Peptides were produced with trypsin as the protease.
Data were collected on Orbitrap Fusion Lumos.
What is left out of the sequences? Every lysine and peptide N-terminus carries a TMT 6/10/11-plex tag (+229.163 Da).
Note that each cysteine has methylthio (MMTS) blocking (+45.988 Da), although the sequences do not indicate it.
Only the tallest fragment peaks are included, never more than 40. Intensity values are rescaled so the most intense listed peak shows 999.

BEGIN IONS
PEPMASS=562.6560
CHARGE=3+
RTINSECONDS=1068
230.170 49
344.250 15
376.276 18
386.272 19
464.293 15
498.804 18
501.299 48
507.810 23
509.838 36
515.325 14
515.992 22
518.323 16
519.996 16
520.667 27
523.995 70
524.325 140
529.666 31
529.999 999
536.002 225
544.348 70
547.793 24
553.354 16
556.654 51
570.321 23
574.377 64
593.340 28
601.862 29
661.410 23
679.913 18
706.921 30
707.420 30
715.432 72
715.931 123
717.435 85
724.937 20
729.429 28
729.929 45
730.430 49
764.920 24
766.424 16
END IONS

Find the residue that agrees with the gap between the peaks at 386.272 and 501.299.
The residue mass of aspartate (D) is 115.027, which matches the gap of 115.027.

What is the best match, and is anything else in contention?
RDS[Phospho]KSPTK (99%)

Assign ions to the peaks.
376.276 → y1
574.377 → y3
661.410 → y4
509.838 → y5++
593.340 → y6++
386.272 → b1
501.299 → b2
544.348 → y6-H3PO4++
601.862 → y7-H3PO4++
570.321 → b3-H3PO4
464.293 → b4-H3PO4++
507.810 → b5-H3PO4++
547.793 → b5-H2O++
529.999 → prec-H3PO4+++
556.654 → prec-H2O+++
230.170 → cleaved tag

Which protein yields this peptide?
Band 4.1-like protein 2 (Epb41l2, O70318), residues 578 to 585; the same sequence is also encoded elsewhere (other genes: 1).

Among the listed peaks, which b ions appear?
b1 and b2.